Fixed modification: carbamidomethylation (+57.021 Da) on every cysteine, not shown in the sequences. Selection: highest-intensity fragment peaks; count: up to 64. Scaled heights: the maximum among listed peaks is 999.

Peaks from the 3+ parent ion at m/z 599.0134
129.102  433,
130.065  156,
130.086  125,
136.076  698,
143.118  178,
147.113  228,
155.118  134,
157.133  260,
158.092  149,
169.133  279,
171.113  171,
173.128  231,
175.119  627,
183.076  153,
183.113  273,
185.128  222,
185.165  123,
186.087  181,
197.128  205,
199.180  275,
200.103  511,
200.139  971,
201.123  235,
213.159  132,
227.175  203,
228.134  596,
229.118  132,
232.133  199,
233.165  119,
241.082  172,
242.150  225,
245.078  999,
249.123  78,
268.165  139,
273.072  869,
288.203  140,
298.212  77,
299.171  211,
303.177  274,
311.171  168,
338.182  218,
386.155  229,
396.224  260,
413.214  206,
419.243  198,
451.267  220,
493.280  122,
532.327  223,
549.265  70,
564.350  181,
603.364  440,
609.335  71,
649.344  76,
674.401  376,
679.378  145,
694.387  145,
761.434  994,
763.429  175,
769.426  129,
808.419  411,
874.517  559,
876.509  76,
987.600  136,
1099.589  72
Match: NIANPVAQILSAALMLR 0.99
Mods: none
Elemental formula: C79H139N23O22S
Theoretical neutral mass: 1794.0186 Da
Share of listed intensity explained: 37%
Backbone bonds with an ion: 13 of 16
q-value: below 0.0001
Organism: Aliivibrio salmonicida
Order taken from the database: N1-I2, P5-V6, A7-Q8
Ions assigned: y1 at 175.119 | y2 at 288.203 | y3 at 419.243 | y4 at 532.327 | y5 at 603.364 | y6 at 674.401 | y7 at 761.434 | y8 at 874.517 | y9 at 987.600 | b2 at 228.134 | b3 at 299.171 | b4 at 413.214 | b6 at 609.335 | y1-17 at 158.092 | a2 at 200.139 | PVA internal at 268.165 | NPV internal at 311.171 | IANP internal at 396.224

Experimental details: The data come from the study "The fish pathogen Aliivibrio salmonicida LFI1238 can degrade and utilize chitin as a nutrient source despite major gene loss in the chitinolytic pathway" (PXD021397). The sample was taken from Aliivibrio salmonicida LFI1238. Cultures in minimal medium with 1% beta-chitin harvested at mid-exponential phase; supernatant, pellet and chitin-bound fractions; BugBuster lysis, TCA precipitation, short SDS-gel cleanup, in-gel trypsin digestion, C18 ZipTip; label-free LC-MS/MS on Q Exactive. Sample conditions: strain: LFI1238; medium: minimal medium with 1% beta-chitin as sole carbon source; time: mid-exponential phase. Protease used: trypsin. Instrument and fragmentation method: Q Exactive, HCD.